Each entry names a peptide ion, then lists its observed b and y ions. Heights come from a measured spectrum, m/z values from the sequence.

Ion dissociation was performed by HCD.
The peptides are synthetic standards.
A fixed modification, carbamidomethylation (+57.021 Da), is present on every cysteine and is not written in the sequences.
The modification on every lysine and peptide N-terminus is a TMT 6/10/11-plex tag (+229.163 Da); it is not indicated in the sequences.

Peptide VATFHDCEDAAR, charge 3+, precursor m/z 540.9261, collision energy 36
175.119 [50] [y1+]
246.156 [4] [y2+]
317.193 [43] [y3+]
329.239 [14] [b1+]
393.229 [18] [b5++]
400.276 [23] [b2+]
432.220 [27] [y4+]
450.742 [40] [b6++]
487.193 [38] [y8++]
501.323 [97] [b3+]
530.758 [13] [b7++]
561.263 [21] [y5+]
595.279 [5] [b8++]
646.770 [13] [y11++]
648.392 [92] [b4+]
652.793 [30] [b9++]
688.311 [4] [b10++]
721.293 [65] [y6+]
836.320 [100] [y7+]
973.379 [14] [y8+]

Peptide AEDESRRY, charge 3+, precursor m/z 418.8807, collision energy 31
182.081 [3] [y1+]
291.161 [75] [y4++]
301.207 [15] [b1+]
338.182 [5] [y2+]
355.683 [57] [y5++]
413.196 [10] [y6++]
430.250 [23] [b2+]
477.717 [3] [y7++]
545.277 [100] [b3+]
674.319 [33] [b4+]

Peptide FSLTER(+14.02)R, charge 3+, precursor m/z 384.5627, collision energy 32
173.121 [94] [y2++]
175.119 [73] [y1+]
237.643 [11] [y3++]
288.167 [7] [y4++]
344.709 [6] [y5++]
345.236 [11] [y2+]
377.239 [39] [b1+]
388.225 [30] [y6++]
464.271 [100] [b2+]
474.278 [4] [y3+]
489.285 [22] [b6++]
575.326 [5] [y4+]
577.355 [28] [b3+]
678.402 [10] [b4+]
775.442 [3] [y6+]
807.445 [11] [b5+]

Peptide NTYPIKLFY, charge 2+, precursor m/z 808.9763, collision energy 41
182.081 [1] [y1+]
329.150 [2] [y2+]
344.213 [61] [b1+]
445.261 [89] [b2+]
588.363 [39] [b6++]
608.324 [100] [b3+]
644.905 [13] [b7++]
705.377 [14] [b4+]
718.439 [4] [b8++]
799.492 [30] [y4+]
818.461 [27] [b5+]
912.576 [5] [y5+]
1009.628 [42] [y6+]
1172.692 [6] [y7+]
1273.739 [2] [y8+]